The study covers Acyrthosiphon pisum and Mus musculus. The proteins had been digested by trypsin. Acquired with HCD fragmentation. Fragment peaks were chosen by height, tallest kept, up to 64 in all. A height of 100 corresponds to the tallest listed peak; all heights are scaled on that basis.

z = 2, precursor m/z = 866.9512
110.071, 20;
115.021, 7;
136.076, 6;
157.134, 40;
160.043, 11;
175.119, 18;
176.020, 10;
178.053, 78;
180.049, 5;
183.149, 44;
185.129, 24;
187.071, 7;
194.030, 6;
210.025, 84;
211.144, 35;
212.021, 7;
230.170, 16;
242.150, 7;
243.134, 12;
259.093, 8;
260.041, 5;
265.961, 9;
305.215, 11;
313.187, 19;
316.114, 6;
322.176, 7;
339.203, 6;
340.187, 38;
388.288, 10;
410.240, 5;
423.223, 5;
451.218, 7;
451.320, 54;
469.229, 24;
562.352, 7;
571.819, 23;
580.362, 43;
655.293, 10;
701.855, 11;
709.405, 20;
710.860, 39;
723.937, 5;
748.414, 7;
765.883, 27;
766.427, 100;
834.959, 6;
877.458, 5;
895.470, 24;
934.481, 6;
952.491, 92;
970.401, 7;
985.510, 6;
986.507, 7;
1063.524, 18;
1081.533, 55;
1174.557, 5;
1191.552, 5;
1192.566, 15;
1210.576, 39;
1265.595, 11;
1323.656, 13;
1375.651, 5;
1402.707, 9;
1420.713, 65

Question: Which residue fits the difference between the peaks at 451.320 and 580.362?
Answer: The observed gap, 129.042, agrees with the residue mass of glutamate (E), 129.043.

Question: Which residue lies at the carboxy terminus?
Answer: Lysine (K).

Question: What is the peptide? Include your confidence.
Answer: ALQPLEEGEGEEK(+304.21)
ID confidence: very high, 99%

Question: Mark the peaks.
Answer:
  157.134 a2
  183.149 int. PL-CO
  185.129 b2
  187.071 int. EG
  211.144 int. PL
  242.150 int. LQ
  243.134 int. LE
  259.093 int. EE
  305.215 intact tag
  313.187 b3
  316.114 int. EEG
  322.176 int. PLE-H2O
  339.203 int. LQP
  340.187 int. PLE
  410.240 b4
  451.320 y1
  469.229 int. PLEE
  562.352 y2-H2O
  580.362 y2
  655.293 int. PLEEGE
  701.855 y10-H2O²⁺
  709.405 y3
  710.860 y10²⁺
  748.414 y4-H2O
  765.883 y11-H2O²⁺
  766.427 y4
  877.458 y5-H2O
  895.470 y5
  934.481 y6-H2O
  952.491 y6
  1063.524 y7-H2O
  1081.533 y7
  1192.566 y8-H2O
  1210.576 y8
  1323.656 y9
  1402.707 y10-H2O
  1420.713 y10

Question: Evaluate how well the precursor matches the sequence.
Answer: The expected m/z is 866.9499, making the error +1.6 ppm.